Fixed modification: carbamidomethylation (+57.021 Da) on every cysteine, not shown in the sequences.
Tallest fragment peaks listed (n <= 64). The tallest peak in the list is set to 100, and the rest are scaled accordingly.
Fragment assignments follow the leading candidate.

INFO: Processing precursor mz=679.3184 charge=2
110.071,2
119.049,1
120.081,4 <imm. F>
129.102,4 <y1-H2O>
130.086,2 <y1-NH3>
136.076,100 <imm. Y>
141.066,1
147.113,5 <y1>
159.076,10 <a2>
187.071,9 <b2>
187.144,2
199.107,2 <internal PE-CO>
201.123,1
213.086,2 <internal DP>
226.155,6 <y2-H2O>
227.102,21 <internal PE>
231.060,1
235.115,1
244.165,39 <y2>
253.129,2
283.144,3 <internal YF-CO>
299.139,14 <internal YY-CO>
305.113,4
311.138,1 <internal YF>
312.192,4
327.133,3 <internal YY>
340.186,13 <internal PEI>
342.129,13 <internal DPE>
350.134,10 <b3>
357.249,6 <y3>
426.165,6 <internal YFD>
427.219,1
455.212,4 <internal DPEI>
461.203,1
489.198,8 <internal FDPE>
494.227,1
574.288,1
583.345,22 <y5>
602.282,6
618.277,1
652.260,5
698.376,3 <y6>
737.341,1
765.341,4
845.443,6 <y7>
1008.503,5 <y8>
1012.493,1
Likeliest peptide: DAYYFDPEIPK, probability 99%
Mods: none; Molecular formula: C65H88N12O20; Calculated mass: 1356.6238 Da; Error: -1.1 ppm; Matched intensity: 88%; Measured neutral mass: 1356.622 Da

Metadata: The sample: run type: standard. Dissociation method: HCD. These are synthetic peptides, not a digest.